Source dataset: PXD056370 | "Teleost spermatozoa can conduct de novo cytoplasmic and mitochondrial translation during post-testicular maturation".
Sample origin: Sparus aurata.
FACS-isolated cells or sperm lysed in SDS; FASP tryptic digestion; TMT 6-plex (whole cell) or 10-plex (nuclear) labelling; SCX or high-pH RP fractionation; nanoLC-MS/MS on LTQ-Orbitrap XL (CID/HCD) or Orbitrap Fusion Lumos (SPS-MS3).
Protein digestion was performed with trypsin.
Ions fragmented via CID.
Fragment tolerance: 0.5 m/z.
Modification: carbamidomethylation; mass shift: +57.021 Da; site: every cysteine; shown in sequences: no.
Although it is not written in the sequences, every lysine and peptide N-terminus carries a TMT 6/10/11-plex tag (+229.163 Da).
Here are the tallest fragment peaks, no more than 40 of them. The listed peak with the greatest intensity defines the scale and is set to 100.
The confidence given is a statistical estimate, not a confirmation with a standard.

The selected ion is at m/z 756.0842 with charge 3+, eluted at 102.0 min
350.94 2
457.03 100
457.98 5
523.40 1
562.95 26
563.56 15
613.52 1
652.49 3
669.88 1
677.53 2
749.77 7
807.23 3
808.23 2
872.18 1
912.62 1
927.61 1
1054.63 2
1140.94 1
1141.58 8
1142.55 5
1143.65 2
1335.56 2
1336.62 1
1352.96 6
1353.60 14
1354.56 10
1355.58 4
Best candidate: not identified
Neutral mass: 2265.231 Da